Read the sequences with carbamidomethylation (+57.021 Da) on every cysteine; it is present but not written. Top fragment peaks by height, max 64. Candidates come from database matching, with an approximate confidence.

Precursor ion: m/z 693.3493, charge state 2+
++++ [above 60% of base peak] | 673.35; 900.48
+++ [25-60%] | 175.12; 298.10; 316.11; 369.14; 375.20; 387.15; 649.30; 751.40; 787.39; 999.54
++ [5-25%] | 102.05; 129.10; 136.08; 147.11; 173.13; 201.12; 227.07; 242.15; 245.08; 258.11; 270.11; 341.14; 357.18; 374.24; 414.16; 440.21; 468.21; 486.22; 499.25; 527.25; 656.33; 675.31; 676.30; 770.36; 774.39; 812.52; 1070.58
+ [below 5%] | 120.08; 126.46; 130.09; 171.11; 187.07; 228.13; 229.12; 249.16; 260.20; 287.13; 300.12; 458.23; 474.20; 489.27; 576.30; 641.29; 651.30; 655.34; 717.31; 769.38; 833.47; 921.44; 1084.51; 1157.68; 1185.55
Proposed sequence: EDAAVLNPSDNLK [0.99]
Calculated mass: 1384.6834 Da
Error: +0.4 ppm
Cleavages seen: 11 of 12
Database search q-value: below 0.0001
From protein: Uncharacterized protein (SMACR_06414, A0A8S8ZIA6)
Protein positions: 173-185
Neutral mass: 1384.684 Da
Order taken from the database: E1-D2
Peak labels:
a1	102.05
y1-H2O	129.10
y1-NH3	130.09
y1	147.11
internal-AV	171.11
internal-DA	187.07
b2-H2O	227.07
internal-LN	228.13
internal-AAV	242.15
b2	245.08
internal-DAA	258.11
y2	260.20
b3-H2O	298.10
internal-PSD	300.12
b3	316.11
internal-DAAV	357.18
b4-H2O	369.14
y3	374.24
b4	387.15
internal-NPSD	414.16
a5	458.23
b5-H2O	468.21
b5	486.22
y4	489.27
internal-PSDNL	527.25
y5	576.30
y6-H2O	655.34
y6-NH3	656.33
y6	673.35
y7-H2O	769.38
y7-NH3	770.36
y7	787.39
y8	900.48
y9	999.54
y10	1070.58

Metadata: Organism: Sordaria macrospora. The sample: strain: R19027 (wild type); genotype: wild type; genome: PRJNA391581; material: mycelium; time: 7 days; medium: BMM liquid medium; method: trypsin digestion, pH 8. The protease used was trypsin.